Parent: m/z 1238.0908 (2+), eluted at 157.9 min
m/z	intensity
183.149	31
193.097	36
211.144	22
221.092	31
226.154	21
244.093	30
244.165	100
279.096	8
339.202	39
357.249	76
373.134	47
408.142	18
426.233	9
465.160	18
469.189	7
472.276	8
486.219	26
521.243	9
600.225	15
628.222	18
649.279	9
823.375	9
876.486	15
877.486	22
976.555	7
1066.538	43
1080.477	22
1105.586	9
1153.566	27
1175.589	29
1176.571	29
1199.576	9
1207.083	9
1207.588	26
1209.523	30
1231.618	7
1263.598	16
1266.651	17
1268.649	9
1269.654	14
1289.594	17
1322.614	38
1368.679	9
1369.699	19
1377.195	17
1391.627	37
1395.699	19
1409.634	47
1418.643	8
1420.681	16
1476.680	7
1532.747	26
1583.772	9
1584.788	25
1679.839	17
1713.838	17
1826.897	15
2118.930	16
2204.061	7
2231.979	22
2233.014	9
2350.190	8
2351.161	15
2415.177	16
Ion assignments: 244.17 [y2] | 357.25 [y3] | 1066.54 [y9] | 1153.57 [y10] | 1266.65 [y11] | 1395.70 [y12] | 1532.75 [y13] | 1679.84 [y14] | 1826.90 [y15] | 244.09 [b2] | 373.13 [b3] | 486.22 [b4] | 649.28 [b5] | 1080.48 [b8] | 1209.52 [b9] | 1322.61 [b10] | 1409.63 [b11] | 2118.93 [b17] | 2231.98 [b18] | 226.15 [y2-H2O] | 469.19 [b4-NH3] | 1391.63 [b11-H2O] | 183.15 [internal LP-CO] | 211.14 [internal LP]
Likeliest peptide: DQELYFFHELSPGSC[+71.0371]FFLPK
Reliability: 70%
Not ruled out: -

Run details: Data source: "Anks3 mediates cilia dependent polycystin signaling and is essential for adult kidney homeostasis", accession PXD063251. Sample species: Mus musculus. Experimental condition: strain: Pkd1 flox/flox; Pax8rtTA; TetOCre; material: primary kidney cell culture; extract: anti-Anks3 immunoprecipitate, 75 kDa gel band. Digest: trypsin. These spectra were measured on Q Exactive Plus.